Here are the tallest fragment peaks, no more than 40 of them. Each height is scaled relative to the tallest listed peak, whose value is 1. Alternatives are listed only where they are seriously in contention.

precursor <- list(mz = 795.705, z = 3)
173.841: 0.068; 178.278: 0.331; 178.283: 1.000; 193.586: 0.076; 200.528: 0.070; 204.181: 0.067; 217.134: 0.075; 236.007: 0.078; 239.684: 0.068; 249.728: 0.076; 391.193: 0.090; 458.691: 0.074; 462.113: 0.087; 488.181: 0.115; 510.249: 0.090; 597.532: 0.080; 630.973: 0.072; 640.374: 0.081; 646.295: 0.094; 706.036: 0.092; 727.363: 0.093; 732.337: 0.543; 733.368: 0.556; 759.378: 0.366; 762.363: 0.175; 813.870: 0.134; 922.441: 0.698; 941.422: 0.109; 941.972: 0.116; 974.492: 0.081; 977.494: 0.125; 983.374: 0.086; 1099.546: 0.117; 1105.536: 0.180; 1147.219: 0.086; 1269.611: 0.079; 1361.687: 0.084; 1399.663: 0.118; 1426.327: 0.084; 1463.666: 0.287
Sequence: RYPDNIYPNM[Oxidation]ETLEELTDR, good, 90%
Molecular formula: C102H157N27O37S
Calculated monoisotopic mass: 2384.0954 Da
Explained intensity: 43%
Backbone bonds with an ion: 8 of 18
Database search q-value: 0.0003
From protein: Uncharacterized phosphatase PhoE (phoE, O07617)
Protein's organism: Bacillus subtilis
Residues whose order the peaks leave open: R1-N5, N9-M10, E11-L13, T17-R19
Peak annotations:
m/z 391.19: y3+
m/z 488.18: int(PNM[Oxidation]E)
m/z 510.25: b8++
m/z 646.30: b5+
m/z 732.34: y12++
m/z 759.38: b6+
m/z 762.36: y6+
m/z 813.87: y13++
m/z 922.44: b7+
m/z 941.42: b15++
m/z 1105.54: y9+
m/z 1399.66: y12-CH4SO+
m/z 1463.67: y12+

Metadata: Sampled organism(s): Bacillus subtilis subsp. subtilis str. 168. Proteolysis was carried out with trypsin. Instrument | Orbitrap Fusion Lumos.